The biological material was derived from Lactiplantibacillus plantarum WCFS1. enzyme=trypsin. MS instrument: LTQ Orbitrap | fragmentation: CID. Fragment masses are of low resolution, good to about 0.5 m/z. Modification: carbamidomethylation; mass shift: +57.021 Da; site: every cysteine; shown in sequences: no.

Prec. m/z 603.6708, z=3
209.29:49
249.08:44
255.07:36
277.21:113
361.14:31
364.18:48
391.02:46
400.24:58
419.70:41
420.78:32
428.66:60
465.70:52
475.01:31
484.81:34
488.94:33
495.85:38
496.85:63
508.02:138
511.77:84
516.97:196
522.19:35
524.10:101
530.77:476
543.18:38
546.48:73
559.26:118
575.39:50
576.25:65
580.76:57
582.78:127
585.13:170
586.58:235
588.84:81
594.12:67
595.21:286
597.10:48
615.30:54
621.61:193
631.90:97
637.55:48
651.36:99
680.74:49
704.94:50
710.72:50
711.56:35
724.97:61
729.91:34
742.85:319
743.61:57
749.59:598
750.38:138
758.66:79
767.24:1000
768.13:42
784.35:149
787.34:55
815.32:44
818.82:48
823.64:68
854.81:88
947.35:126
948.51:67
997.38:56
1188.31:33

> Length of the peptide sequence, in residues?
Residue count: 17.

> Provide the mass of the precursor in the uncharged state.
Neutral mass = 3 × (m/z − 1.00728) = 1807.991 Da.

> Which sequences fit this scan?
YINGKADQGIGAIFITK - very high, 99%

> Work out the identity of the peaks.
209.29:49 ?
249.08:44 ?
255.07:36 ?
277.21:113 b2
361.14:31 ?
364.18:48 ?
391.02:46 ?
400.24:58 ?
419.70:41 ?
420.78:32 ?
428.66:60 ?
465.70:52 ?
475.01:31 ?
484.81:34 ?
488.94:33 ?
495.85:38 ?
496.85:63 ?
508.02:138 ?
511.77:84 y15^3
516.97:196 ?
522.19:35 ?
524.10:101 ?
530.77:476 b10^2
543.18:38 ?
546.48:73 ?
559.26:118 b11^2 or b5-17
575.39:50 ?
576.25:65 b5
580.76:57 ?
582.78:127 ?
585.13:170 ?
586.58:235 ?
588.84:81 ?
594.12:67 ?
595.21:286 b12^2
597.10:48 ?
615.30:54 ?
621.61:193 y5
631.90:97 ?
637.55:48 ?
651.36:99 b13^2
680.74:49 ?
704.94:50 ?
710.72:50 ?
711.56:35 ?
724.97:61 b14^2
729.91:34 ?
742.85:319 ?
743.61:57 ?
749.59:598 y7
750.38:138 ?
758.66:79 ?
767.24:1000 y15^2
768.13:42 ?
784.35:149 ?
787.34:55 ?
815.32:44 ?
818.82:48 ?
823.64:68 ?
854.81:88 ?
947.35:126 b9
948.51:67 b9+i
997.38:56 ?
1188.31:33 ?

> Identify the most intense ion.
The ion y15^2 gives the peak at m/z 767.24; it corresponds to the last 15 residues (NGKADQGIGAIFITK), charge 2+.

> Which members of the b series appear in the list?
b2, b5, b9, b10, b12, b13 and b14.

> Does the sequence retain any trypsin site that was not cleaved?
1 in total, after K5.

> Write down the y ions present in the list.
y5, y7 and y15.